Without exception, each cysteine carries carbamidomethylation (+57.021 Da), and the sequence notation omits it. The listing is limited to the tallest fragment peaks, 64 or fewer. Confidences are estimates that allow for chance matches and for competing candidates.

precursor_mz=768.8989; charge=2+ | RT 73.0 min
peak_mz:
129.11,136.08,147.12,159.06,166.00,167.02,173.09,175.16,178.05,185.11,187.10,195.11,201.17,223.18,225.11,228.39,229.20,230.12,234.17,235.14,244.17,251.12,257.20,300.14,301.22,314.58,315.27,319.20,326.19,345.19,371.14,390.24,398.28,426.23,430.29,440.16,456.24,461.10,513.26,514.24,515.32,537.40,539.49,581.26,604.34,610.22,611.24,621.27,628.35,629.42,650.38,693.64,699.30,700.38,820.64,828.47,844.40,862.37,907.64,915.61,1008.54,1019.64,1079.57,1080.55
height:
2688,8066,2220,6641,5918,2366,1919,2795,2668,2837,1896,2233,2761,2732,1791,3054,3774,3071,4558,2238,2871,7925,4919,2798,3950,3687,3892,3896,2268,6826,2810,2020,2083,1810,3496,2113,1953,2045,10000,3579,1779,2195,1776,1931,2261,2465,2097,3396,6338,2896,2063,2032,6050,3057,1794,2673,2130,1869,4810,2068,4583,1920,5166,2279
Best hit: TGADIATGAELFTAAK
ID confidence: firm
Runners-up: none
Mods: none
Formula: C67H109N17O24
Error: +0.1 ppm
Explained intensity: 22%
Bond coverage: 9 of 15
Species: Mycolicibacterium smegmatis
Neutral mass: 1535.783 Da
Ion assignments: y1-H2O (129.11); y1 (147.12); b2 (159.06); y2-NH3 (201.17); b4 (345.19); y4 (390.24); b5-H2O (440.16); y5 (537.40); y6 (650.38); y9 (907.64); y10 (1008.54); y11 (1079.57); y11 isotope (1080.55)

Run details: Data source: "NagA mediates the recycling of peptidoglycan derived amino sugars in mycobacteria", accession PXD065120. In terms of species, the sample is from Mycolicibacterium smegmatis. The sample: material: whole cells; medium: Middlebrook 7H9; time: mid-exponential phase (OD600 0.8); genotype: nagA deletion mutant. The sample was digested using trypsin. The instrument used was Orbitrap Fusion. MS2 resolution: low (0.5 m/z tolerance).